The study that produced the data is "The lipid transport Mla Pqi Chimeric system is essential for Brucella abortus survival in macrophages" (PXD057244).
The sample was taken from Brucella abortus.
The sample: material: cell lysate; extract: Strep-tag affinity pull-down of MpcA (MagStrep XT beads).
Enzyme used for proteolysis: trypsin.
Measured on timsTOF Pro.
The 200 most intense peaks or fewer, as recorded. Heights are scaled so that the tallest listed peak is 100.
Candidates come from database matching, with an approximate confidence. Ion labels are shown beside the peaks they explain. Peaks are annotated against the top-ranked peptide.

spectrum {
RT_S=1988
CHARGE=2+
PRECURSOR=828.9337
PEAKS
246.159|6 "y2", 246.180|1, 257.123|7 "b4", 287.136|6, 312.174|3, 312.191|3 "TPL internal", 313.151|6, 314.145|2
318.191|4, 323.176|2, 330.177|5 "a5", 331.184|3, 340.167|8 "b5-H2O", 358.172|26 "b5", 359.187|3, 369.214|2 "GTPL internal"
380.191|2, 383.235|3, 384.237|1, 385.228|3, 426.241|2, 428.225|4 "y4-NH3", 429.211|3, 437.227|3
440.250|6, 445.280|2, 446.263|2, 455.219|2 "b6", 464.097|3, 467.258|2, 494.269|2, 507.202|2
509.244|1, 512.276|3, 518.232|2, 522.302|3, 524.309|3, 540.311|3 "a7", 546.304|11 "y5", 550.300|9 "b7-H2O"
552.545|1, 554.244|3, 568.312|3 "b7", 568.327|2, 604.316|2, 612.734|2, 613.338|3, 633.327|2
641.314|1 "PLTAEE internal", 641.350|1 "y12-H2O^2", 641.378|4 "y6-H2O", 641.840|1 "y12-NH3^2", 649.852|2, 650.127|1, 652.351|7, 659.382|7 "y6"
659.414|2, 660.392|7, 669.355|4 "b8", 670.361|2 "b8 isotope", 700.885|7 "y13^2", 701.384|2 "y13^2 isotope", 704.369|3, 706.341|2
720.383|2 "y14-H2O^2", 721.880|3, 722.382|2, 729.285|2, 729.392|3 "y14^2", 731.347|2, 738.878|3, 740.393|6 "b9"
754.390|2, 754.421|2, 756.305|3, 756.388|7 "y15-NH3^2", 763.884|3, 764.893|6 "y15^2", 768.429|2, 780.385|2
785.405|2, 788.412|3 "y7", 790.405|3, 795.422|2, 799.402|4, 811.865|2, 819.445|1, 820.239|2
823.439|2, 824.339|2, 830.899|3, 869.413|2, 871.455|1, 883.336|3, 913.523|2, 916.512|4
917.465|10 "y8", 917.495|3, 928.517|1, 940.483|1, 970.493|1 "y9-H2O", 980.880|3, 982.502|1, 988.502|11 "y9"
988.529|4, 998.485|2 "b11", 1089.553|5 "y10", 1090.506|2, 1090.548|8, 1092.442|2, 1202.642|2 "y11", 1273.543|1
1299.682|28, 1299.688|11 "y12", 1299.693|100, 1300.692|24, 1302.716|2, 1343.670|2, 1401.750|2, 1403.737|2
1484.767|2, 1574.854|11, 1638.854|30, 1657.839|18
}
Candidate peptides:
#1 GAAGTPLTAEEITQAAR	very high
Modified residues: none | Formula: C69H117N21O26 | Calculated mass: 1655.8479 Da | Mass error: +3.0 ppm | Explained intensity: 31% | Backbone bonds with an ion: 12 of 16 | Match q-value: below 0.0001 | Taxon: Brucella abortus | Precursor neutral mass: 1655.853 Da | Order not fixed by the main ion series: G1-A2, T13-A15, A16-R17